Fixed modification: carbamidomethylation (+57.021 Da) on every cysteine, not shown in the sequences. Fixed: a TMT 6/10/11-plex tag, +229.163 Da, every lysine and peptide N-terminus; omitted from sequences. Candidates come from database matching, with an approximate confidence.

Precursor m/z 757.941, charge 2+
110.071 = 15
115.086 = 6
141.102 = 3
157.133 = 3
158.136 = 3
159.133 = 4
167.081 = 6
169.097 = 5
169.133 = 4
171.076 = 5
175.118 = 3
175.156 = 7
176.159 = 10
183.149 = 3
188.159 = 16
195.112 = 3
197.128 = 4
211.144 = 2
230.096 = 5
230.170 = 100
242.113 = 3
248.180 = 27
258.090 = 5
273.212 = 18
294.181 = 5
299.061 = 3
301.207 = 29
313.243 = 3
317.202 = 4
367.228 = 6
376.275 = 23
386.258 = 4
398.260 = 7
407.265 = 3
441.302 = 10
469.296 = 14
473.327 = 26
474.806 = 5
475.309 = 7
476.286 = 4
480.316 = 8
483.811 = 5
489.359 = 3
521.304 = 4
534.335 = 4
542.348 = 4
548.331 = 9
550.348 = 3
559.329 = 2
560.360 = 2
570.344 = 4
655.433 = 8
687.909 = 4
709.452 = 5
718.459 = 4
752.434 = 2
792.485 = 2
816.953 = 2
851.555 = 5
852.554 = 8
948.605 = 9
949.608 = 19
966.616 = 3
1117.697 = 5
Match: APAPPVLS[Phospho]PK (near certain, 99%)
Modifications: phosphorylation on S8; Molecular formula: C62[13C]8H118N13[15N]2O19P; Calculated mass: 1513.8675 Da; Cleavages seen: 5 of 9; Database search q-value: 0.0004; Protein match: EH domain-binding protein 1 (EHBP1, Q8NDI1); Taxon: Homo sapiens; Precursor neutral mass: 1513.867 Da; Order taken from the database: P4-S8
Explained peaks: tag ion at 230.170 | a1 at 273.212 | int(PPV) at 294.181 | b1 at 301.207 | y1 at 376.275 | b2 at 398.260 | int(PPVL) at 407.265 | a3 at 441.302 | b3 at 469.296 | y2 at 473.327 | y7-H3PO4++ at 474.806 | y3-H3PO4 at 542.348 | y4-H3PO4 at 655.433 | y6-H3PO4 at 851.555 | y7-H3PO4 at 948.605

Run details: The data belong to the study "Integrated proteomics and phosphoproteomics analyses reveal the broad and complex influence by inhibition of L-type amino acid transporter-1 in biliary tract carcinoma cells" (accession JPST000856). The sample comes from Homo sapiens. Conditions of this sample: strain: KKU-213; material: biliary tract cancer cells; extract: IMAC phosphopeptide enrichment. Enzymatic digestion was performed using trypsin. The instrument used was Q Exactive.